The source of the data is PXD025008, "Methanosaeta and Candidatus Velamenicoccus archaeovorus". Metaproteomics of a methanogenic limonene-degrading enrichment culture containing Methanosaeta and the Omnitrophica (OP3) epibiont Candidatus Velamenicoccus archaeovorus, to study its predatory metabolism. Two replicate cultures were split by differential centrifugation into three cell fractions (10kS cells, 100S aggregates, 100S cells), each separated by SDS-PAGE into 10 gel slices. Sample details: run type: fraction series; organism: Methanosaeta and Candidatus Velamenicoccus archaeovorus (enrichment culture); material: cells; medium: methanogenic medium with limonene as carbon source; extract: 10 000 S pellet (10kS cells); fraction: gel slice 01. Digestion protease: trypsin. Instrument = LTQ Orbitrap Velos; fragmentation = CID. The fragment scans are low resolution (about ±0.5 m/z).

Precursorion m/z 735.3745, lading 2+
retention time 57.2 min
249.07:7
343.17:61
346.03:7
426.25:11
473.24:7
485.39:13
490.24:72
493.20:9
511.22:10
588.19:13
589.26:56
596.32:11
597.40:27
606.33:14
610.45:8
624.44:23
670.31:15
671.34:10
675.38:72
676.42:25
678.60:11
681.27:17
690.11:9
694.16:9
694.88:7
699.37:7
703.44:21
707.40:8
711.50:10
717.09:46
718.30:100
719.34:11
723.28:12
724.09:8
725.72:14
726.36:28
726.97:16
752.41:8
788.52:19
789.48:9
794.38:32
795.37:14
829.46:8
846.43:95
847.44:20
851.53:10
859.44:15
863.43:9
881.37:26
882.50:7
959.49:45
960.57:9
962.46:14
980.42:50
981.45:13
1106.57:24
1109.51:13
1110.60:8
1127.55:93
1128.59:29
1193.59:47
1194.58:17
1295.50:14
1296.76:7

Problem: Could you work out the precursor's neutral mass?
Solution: With 1.00728 as the proton mass, (m/z − 1.00728) × 2 = 1468.734 Da.

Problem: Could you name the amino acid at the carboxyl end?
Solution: It is arginine (R).

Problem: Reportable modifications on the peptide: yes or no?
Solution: Yes. Reportable: oxidation on M9.

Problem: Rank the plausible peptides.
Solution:
1. IYSFLQEVM(ox)PAR	0.99

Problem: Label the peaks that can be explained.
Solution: 249.07 a2, 343.17 y3, 346.03 b3-H2O, 473.24 y4-NH3, 490.24 y4, 493.20 b4-H2O, 511.22 b4, 589.26 y5, 596.32 a5, 597.40 y10^2+, 606.33 b5-H2O, 624.44 b5, 718.30 y6, 719.34 y6 isotope, 726.36 precursor-H2O^2+, 752.41 b6, 829.46 y7-NH3, 846.43 y7, 847.44 y7 isotope, 863.43 b7-H2O, 881.37 b7, 882.50 b7 isotope, 959.49 y8, 960.57 y8 isotope, 962.46 b8-H2O, 980.42 b8, 981.45 b8 isotope, 1106.57 y9, 1109.51 b9-H2O, 1127.55 b9, 1128.59 b9 isotope, 1193.59 y10, 1194.58 y10 isotope, 1295.50 b11

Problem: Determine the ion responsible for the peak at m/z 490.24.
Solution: m/z 490.24 is due to y4, that is, the last 4 residues (MPAR), charge 1+.

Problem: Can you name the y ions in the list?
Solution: y3, y4, y5, y6, y7, y8, y9 and y10.

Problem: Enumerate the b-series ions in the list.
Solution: b4, b5, b6, b7, b8, b9 and b11.